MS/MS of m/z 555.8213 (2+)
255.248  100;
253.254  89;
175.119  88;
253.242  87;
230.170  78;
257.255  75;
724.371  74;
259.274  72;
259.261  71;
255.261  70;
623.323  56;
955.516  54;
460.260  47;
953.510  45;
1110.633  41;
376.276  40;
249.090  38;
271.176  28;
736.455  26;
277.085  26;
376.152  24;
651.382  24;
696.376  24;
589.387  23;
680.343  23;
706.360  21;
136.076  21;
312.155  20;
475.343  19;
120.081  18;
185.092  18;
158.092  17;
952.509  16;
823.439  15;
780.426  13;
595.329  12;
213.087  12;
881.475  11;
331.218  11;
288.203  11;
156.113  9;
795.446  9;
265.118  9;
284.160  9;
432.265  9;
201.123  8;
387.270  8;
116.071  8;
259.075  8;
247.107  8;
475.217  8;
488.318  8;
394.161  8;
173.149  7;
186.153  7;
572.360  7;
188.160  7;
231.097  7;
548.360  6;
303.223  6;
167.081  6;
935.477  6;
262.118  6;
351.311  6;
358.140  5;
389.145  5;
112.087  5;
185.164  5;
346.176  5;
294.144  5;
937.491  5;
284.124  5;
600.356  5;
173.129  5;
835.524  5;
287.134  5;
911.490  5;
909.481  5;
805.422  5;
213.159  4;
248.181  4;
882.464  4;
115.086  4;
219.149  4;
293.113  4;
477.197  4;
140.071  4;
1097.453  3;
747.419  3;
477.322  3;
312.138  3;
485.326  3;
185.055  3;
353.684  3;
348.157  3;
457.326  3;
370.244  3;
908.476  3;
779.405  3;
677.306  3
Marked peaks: 112.09 = imm(R-NH3); 136.08 = imm(Y); 158.09 = y1-NH3; 175.12 = y1; 230.17 = whole tag; 271.18 = y2-NH3; 288.20 = y2; 303.22 = a1; 331.22 = b1; 370.24 = y3-NH3; 376.15 = internal EYT-H2O; 387.27 = y3; 394.16 = internal EYT; 432.27 = a2; 460.26 = b2; 488.32 = y4; 595.33 = a3; 623.32 = b3; 651.38 = y5; 696.38 = a4; 706.36 = b4-H2O; 724.37 = b4; 780.43 = y6; 795.45 = a5; 805.42 = b5-H2O; 823.44 = b5; 1110.63 = parent
ID: [+229.1629]-TEYTVLR (high)
Modified residues: a TMT 6/10/11-plex tag on the N-terminus
Calculated monoisotopic mass: 1109.6284 Da
Precursor error: -0.3 ppm
Share of listed intensity explained: 35%
Bond coverage: 6 of 6
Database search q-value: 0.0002
Species: Mytilus galloprovincialis
Precursor neutral mass: 1109.628 Da

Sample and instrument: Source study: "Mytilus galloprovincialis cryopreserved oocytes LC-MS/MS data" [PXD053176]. The sample originates from Mytilus galloprovincialis. Recorded for this sample: material: oocytes; multiplexed conditions: seawater control, DMSO 1.5 M, ethylene glycol 1.5 M, each cryoprotectant with flash freezing or monitored slow freezing; fraction: 3. The digest was prepared with trypsin. Instrument for these spectra: LTQ Orbitrap Elite.